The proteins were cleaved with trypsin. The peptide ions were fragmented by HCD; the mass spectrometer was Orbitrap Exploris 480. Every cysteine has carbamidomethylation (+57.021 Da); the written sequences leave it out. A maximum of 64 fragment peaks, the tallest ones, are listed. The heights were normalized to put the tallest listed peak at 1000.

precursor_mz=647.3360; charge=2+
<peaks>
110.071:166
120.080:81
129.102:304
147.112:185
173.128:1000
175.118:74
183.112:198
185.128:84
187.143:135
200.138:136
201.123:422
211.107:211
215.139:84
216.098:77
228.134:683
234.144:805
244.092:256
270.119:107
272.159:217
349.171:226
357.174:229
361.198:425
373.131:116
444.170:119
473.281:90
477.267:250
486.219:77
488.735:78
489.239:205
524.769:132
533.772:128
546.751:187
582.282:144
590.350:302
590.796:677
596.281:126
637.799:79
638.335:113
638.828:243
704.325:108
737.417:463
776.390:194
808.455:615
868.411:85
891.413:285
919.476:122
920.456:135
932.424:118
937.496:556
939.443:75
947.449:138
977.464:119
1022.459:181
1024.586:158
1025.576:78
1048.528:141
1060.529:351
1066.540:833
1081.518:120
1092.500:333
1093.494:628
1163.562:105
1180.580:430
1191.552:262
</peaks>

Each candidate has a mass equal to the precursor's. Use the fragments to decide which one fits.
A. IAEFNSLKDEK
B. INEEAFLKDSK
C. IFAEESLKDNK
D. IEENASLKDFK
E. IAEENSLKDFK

B, sequence INEEAFLKDSK.

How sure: 99%
Annotation: immonium F = 120.080; y1-H2O = 129.102; y1 = 147.112; a2 = 200.138; b2-NH3 = 211.107; int. NE-CO = 216.098; b2 = 228.134; y2 = 234.144; int. NE = 244.092; y3 = 349.171; b3 = 357.174; int. NEEA = 444.170; y4 = 477.267; b4 = 486.219; y9-H2O^2+ = 524.769; y9^2+ = 533.772; y10-NH3^2+ = 582.282; y5 = 590.350; y10^2+ = 590.796; precursor-H2O^2+ = 638.335; precursor-NH3^2+ = 638.828; b6 = 704.325; y6 = 737.417; y7 = 808.455; y8 = 937.496; y9-H2O = 1048.528; b9 = 1060.529; y9 = 1066.540; y10-NH3 = 1163.562; y10 = 1180.580
Probably mixed in: TVAMDSTDGLQR/2 at m/z 647.31, with y1 = 175.118; b2 = 201.123; b3 = 272.159; y4 = 473.281; y7 = 776.390; y8 = 891.413; y9 = 1022.459; y10 = 1093.494